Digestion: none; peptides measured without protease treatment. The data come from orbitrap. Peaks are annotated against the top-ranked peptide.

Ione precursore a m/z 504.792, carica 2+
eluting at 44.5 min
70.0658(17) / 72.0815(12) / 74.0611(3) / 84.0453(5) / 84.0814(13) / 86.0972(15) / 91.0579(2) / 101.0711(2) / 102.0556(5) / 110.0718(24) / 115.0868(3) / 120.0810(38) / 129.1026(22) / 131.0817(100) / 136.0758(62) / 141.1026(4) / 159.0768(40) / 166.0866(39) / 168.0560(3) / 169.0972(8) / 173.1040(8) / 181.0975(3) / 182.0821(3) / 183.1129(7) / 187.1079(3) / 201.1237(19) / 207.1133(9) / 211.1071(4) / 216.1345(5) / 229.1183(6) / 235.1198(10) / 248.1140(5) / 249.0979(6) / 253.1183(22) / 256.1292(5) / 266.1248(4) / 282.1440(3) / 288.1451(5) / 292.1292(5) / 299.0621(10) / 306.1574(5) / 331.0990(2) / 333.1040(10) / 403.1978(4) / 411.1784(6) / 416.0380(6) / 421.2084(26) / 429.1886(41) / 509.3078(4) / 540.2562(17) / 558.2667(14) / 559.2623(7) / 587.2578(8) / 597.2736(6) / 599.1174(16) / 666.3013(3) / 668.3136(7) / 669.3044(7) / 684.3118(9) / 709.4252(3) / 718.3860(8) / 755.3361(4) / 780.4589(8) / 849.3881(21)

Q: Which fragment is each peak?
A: 166.0866 -> y1 +F; 509.3078 -> y4 +SKK; 709.4252 -> y6 +SL; 780.4589 -> y7 +A; 229.1183 -> b2 +EV; 211.1071 -> b2-18; 282.1440 -> b3-18; 102.0556 -> a1; 201.1237 -> a2; 72.0815 -> immonium V; 84.0453 -> immonium E-18; 84.0814 -> immonium K-17; 86.0972 -> immonium L/I; 120.0810 -> immonium F

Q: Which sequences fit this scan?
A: EVASLSKKF - 0.90

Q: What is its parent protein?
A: Protein NOXP20 (FAM114A1, Q8IWE2), residues 496 to 504.

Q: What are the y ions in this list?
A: y1, y4, y6 and y7.